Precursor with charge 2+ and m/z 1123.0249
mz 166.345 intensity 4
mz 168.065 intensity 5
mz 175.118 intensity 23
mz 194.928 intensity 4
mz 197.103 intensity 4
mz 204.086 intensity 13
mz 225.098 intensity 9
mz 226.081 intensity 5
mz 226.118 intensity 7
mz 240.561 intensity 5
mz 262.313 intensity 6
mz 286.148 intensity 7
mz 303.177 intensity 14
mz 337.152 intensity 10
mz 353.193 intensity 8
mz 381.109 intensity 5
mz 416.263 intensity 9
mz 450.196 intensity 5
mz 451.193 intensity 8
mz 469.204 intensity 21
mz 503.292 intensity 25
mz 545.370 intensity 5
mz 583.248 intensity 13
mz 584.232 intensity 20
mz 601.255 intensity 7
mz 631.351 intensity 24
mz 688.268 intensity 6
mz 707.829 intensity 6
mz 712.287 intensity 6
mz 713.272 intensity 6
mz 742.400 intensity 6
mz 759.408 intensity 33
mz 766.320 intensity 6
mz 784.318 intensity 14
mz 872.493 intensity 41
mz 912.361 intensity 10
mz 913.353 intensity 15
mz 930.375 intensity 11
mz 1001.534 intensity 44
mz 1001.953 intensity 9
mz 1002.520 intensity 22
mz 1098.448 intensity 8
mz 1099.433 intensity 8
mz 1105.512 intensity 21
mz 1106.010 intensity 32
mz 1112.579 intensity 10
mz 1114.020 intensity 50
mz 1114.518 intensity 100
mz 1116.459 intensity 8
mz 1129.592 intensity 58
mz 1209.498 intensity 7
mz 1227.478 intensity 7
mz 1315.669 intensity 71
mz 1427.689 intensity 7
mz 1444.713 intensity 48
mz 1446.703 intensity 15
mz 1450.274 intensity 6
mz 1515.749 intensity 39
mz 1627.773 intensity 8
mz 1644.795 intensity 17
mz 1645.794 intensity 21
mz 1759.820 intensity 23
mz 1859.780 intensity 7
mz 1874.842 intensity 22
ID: QNKDDEAEWQELQQSIQR 0.99
Modified residues: none | Molecular formula: C93H145N29O36 | Monoisotopic mass: 2244.0407 Da | Share of listed intensity explained: 77% | Bond coverage: 15 of 17 | Protein: Translocation protein SEC63 homolog (SEC63, Q9UGP8) | Location: 605-622 | Species: Homo sapiens | Observed mass: 2244.035 Da | Residues whose order the peaks leave open: Q1-K3
Matched peaks:
* 1114.518 = precursor-NH3^2
* 1315.669 = y10
* 1129.592 = y9
* 1114.020 = precursor-H2O^2
* 1444.713 = y11
* 1001.534 = y8
* 872.493 = y7
* 1515.749 = y12
* 759.408 = y6
* 503.292 = y4
* 631.351 = y5
* 1759.820 = y14
* 175.118 = y1
* 1874.842 = y15
* 469.204 = b4-NH3
* 1645.794 = y13 13C
* 584.232 = b5-NH3
* 1644.795 = y13
* 913.353 = b8-NH3
* 303.177 = y2
* 583.248 = b5-H2O
* 930.375 = b8
* 912.361 = b8-H2O
* 416.263 = y3
* 225.098 = b2-H2O
* 1627.773 = y13-NH3
* 353.193 = b3-H2O
* 1099.433 = b9-NH3
* 1116.459 = b9
* 1098.448 = b9-H2O
* 1427.689 = y11-NH3
* 601.255 = b5
* 286.148 = y2-NH3
* 1227.478 = b10-NH3
* 712.287 = b6-H2O
* 713.272 = b6-NH3
* 226.081 = b2-NH3

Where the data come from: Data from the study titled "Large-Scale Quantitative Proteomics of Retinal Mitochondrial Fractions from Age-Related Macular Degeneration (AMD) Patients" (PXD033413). Sample origin: Homo sapiens. Experimental condition: material: retinal pigment epithelium, organelle-enriched fraction; clinical group: early AMD (Minnesota Grading System stage 2). Proteins were digested with trypsin. The instrument in this experiment was Orbitrap Fusion Lumos.